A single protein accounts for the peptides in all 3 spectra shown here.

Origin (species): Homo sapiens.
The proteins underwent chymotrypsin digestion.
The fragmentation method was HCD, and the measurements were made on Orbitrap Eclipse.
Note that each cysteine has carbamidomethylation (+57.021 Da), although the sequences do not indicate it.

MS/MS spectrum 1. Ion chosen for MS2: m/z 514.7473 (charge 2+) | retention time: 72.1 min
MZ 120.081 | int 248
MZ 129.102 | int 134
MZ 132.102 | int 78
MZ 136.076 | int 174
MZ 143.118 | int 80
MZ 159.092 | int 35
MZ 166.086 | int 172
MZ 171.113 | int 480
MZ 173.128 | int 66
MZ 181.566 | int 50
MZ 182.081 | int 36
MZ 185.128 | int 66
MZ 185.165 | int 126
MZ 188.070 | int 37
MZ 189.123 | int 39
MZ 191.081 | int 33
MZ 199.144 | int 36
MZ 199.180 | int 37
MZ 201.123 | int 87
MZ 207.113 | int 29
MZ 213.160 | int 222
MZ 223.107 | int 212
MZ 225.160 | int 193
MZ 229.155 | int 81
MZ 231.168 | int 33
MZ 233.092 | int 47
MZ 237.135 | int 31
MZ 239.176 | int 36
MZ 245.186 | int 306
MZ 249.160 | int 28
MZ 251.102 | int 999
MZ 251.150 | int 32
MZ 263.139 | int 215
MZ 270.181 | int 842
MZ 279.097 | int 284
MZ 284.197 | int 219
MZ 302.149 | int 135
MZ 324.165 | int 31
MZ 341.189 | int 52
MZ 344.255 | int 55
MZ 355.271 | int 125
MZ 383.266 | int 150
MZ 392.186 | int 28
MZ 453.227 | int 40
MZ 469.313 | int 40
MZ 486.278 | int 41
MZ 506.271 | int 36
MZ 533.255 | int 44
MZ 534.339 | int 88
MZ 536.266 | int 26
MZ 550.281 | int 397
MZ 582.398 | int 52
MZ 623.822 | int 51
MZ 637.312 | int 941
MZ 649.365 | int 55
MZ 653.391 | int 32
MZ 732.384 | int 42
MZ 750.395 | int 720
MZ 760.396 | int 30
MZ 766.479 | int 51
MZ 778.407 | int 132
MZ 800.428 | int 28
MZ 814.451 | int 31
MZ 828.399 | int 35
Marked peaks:
251.102,a2
637.312,y5
750.395,y6
550.281,y4
279.097,b2
120.081,imm(F)
136.076,imm(Y)
201.123,int IS
173.128,int IS-CO
533.255,y4-NH3
732.384,y6-H2O
453.227,y3
392.186,b3
Top hit: DYISPRFM 0.99

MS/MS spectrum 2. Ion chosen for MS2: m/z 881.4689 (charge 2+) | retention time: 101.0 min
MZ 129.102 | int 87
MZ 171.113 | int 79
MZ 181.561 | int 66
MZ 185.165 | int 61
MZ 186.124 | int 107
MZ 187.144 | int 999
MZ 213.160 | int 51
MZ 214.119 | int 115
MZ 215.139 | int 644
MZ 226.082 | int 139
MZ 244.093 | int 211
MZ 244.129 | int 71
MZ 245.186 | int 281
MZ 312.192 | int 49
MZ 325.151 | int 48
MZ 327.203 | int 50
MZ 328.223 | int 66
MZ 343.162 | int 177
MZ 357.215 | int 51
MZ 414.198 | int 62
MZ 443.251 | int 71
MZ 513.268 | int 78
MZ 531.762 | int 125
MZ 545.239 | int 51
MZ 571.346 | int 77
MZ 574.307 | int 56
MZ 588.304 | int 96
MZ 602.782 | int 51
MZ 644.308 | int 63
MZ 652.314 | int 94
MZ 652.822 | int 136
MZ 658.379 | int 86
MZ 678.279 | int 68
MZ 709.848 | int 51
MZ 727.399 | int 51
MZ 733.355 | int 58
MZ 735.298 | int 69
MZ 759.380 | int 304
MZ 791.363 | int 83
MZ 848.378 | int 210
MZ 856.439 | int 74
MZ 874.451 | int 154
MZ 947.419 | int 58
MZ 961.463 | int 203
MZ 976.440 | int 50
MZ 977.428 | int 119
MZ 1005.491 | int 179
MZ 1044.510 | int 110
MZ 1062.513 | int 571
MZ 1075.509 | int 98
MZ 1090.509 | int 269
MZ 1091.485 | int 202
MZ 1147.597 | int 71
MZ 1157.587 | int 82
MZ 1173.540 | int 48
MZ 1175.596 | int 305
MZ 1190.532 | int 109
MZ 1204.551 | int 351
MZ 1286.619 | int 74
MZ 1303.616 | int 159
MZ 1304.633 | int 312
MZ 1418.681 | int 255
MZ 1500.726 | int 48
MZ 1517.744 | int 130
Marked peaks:
187.144,a2
215.139,b2
1062.513,b10
1304.633,b12
1175.596,b11
759.380,b14 2+
245.186,y2
1418.681,b13
244.093,int EN
1005.491,b9
343.162,int ENV
874.451,b8
226.082,int EN-H2O
652.822,b12 2+
1517.744,b14
531.762,b10 2+
214.119,int NV
1044.510,b10-H2O
186.124,int NV-CO
588.304,b11 2+
658.379,b6
1157.587,b11-H2O
171.113,int GI
571.346,b5
1286.619,b12-H2O
856.439,b8-H2O
244.129,int DK
1147.597,a11
443.251,b4
328.223,b3
644.308,b12-NH3 2+
414.198,int GIEN
185.165,int VI-CO
213.160,int VI
357.215,int IDK
709.848,b13 2+
727.399,b7-H2O
327.203,int NVI
325.151,int ENV-H2O
1500.726,b14-NH3
Top hit: TIIDKSSEMGIENVIL 0.99

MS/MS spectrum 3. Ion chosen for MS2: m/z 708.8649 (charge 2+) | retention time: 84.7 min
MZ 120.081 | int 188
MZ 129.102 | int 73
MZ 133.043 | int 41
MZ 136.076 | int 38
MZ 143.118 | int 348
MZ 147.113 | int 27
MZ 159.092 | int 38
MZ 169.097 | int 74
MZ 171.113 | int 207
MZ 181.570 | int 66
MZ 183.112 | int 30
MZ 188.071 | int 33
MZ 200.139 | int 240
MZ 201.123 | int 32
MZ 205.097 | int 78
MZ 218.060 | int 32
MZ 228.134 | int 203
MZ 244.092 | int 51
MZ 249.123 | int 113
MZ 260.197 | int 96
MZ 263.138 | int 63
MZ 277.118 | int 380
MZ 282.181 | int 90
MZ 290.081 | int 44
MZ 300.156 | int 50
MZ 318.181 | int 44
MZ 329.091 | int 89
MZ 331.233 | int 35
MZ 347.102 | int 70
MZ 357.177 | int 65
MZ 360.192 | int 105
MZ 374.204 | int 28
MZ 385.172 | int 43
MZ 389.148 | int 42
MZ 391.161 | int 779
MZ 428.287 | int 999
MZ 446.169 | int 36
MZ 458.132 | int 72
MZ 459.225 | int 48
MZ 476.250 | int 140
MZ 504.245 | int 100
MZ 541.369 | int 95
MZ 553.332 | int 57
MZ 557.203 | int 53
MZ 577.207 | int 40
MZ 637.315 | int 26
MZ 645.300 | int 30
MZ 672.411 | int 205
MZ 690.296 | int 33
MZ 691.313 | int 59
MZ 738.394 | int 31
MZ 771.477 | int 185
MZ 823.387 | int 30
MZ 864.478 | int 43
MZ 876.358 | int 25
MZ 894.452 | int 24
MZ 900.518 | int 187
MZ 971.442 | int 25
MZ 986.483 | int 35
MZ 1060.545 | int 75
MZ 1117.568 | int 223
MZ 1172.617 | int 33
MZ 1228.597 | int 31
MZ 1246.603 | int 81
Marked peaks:
428.287,y4
143.118,a2
1117.568,y10
171.113,b2
672.411,y6
900.518,y8
771.477,y7
260.197,y2
541.369,y5
282.181,int IPA
329.091,int EGC-H2O
1246.603,y11
1060.545,y9
169.097,int PA
129.102,y1-H2O
347.102,int EGC
357.177,b4
300.156,b3
290.081,int CE
389.148,int CEV
133.043,imm(C(cam))
446.169,int GCEV
331.233,y3
218.060,int GC
1228.597,y11-H2O
147.113,y1
876.358,b8
971.442,b9-H2O
Top hit: GLEGCEVMIPALK 0.99

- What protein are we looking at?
  2-oxoglutarate dehydrogenase-like, mitochondrial (OGDHL, Q9ULD0).

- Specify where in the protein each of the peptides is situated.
  GLEGCEVMIPALK (266-278), TIIDKSSEMGIENVIL (279-294), DYISPRFM (953-960).

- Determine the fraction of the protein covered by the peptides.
  4% of the sequence (37 out of 1010 residues).